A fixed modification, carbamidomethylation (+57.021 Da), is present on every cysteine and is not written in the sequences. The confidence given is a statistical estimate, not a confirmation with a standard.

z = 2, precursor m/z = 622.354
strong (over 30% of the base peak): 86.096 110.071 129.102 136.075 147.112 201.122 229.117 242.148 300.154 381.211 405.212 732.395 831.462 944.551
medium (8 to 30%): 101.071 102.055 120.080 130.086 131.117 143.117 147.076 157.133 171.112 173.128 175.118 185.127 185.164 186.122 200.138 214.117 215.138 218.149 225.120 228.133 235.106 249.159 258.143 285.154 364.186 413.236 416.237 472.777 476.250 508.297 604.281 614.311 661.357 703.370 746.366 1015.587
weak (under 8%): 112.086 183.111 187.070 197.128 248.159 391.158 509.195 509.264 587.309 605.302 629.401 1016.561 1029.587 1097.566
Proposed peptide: N[+0.9840]LAIVATRGAEK [fairly confident, 95%]
Modifications: deamidation on N1 | Explained intensity: 58% | Cleavages seen: 6 of 11 | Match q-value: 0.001 | Precursor neutral mass: 1242.693 Da | Residues whose order the peaks leave open: N1-L2, T7-E11
Matched peaks: [(86.096, "immonium L/I"), (300.154, "b3"), (831.462, "y8"), (229.117, "b2"), (129.102, "y1-H2O"), (201.122, "a2"), (147.112, "y1"), (732.395, "y7"), (944.551, "y9"), (130.086, "y1-NH3"), (508.297, "y10^2+"), (157.133, "int(LA-CO)"), (1015.587, "y10"), (185.127, "int(LA)"), (413.236, "b4"), (472.777, "y9^2+"), (661.357, "y6"), (102.055, "immonium E"), (171.112, "int(VA)"), (143.117, "int(VA-CO)"), (258.143, "y2-H2O"), (416.237, "y8^2+"), (112.086, "immonium R-NH3")]

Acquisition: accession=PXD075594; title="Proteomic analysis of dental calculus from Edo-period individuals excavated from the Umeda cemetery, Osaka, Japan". The digesting enzyme was trypsin. The spectra come from Q Exactive Plus, and fragmentation was by HCD.